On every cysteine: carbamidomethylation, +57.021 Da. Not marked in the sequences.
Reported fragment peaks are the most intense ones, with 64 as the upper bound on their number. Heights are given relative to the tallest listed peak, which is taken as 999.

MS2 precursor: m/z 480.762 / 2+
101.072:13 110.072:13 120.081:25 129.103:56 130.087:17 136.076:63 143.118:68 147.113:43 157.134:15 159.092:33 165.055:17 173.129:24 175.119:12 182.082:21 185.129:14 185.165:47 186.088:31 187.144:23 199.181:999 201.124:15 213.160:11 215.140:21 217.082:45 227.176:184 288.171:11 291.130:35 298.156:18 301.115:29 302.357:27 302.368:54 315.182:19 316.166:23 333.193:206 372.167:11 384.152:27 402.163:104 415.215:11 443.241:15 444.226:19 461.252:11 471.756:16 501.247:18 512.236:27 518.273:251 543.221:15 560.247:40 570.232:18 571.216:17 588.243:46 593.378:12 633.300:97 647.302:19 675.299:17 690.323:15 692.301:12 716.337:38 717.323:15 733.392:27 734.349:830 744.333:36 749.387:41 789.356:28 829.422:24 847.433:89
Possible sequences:
  LITDGQWK, almost certain
Formula: C44H69N11O13
Calculated mass: 959.5076 Da
Explained intensity: 79%
Backbone bonds with an ion: 7 of 7
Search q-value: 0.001
Observed mass: 959.509 Da
Order not fixed by the main ion series: none
Peak identities: a2 at 199.181 | y6 at 734.349 | y4 at 518.273 | y2 at 333.193 | b2 at 227.176 | int. TDGQ at 402.163 | y5 at 633.300 | y7 at 847.433 | y1-H2O at 129.103 | int. TD at 217.082 | y1 at 147.113 | y6-H2O at 716.337 | immonium W at 159.092 | int. GQ at 186.088 | int. DGQ at 301.115 | y7-H2O at 829.422 | int. IT-CO at 187.144 | y2-NH3 at 316.166 | int. IT at 215.140 | y2-H2O at 315.182 | y3-NH3 at 444.226 | y4-NH3 at 501.247 | y1-NH3 at 130.087 | precursor-H2O++ at 471.756 | y3-H2O at 443.241 | y6-NH3 at 717.323 | immonium Q at 101.072 | int. GQW at 372.167 | y3 at 461.252 | y7-H2O++ at 415.215

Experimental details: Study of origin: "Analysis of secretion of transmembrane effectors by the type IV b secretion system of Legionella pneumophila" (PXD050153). Sample source (organism): Legionella pneumophila. Proteolysis was carried out with trypsin. MS/MS on Q Exactive, fragmentation by HCD.